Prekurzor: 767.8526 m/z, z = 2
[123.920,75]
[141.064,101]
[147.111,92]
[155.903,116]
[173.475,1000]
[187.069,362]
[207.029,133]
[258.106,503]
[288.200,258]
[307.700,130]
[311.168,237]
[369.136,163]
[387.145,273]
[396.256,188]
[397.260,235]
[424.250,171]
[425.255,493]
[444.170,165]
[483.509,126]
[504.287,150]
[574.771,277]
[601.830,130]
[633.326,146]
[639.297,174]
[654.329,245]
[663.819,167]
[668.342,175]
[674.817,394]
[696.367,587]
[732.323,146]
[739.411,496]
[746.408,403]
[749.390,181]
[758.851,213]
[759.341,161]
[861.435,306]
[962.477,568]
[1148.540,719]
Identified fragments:
y1 +K 147.111
y4 +NSR 504.287
y5 +E 633.326
y6 +L 746.408
y7 +D 861.435
y8 +T 962.477
y10 +GE 1148.540
y10(2+) 574.771
y11(2+) +E 639.297
y12(2+) +A 674.817
y13(2+) +D 732.323
b2 +AD 187.069
b3 +A 258.106
b4 +E 387.145
b5 +G 444.170
b4-H2O 369.136
precursor-H2O(2+) 758.851
precursor-NH3(2+) 759.341
Possible peptides:
#1 ADAEGETDLENSRK - confident
Formula: C60H99N19O28
Calculated mass: 1533.6907 Da
Error: -0.0 ppm
Cleavages seen: 11 of 13
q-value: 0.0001

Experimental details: The sample analysed here came from Labeo rohita. Conditions of this sample: material: intestine tissue; treatment: vehicle (PBS injection); time: 48 hours post infection. Peptides were generated by digestion with trypsin. The measurements used Orbitrap Fusion as the mass spectrometer and HCD for fragmentation.